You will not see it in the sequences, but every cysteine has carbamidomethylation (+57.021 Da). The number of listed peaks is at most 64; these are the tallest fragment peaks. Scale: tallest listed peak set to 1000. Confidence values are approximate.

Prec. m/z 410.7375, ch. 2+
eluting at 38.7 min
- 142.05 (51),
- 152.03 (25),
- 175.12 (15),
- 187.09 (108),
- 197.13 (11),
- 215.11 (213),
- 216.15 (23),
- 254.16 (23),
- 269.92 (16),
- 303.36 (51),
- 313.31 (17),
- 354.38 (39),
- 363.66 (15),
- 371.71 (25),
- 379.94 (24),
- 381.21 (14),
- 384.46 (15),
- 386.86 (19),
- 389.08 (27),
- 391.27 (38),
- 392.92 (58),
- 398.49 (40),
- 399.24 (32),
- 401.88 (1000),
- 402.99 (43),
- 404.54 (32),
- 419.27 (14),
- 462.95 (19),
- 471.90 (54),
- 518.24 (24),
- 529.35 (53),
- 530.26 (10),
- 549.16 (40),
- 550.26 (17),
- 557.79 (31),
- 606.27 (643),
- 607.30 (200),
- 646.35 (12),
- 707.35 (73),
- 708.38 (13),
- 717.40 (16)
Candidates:
#1 LTGFVQR - very strong, 99%
Formula: C37H61N11O10; Calculated monoisotopic mass: 819.4603 Da; From protein: Uncharacterized protein (A0A8W8KNR0); Organism: Magallana gigas; Neutral mass: 819.460 Da
Annotation: y1 175.12, y5 606.27, y6 707.35, b2 215.11, b5 518.24, b6 646.35, b3-H2O 254.16, a2 187.09, a4 391.27, parent-H2O++ 401.88, y5 M+1 607.30, y6 M+1 708.38

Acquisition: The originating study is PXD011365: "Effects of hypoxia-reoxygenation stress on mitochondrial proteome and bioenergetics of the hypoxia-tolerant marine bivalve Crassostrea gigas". The sample originates from Magallana gigas. The sample: material: gill mitochondria; extract: phosphoprotein-enriched mitochondrial proteins. Cleavage enzyme: trypsin. Note that fragmentation was by CID. Fragment tolerance: 0.5 m/z.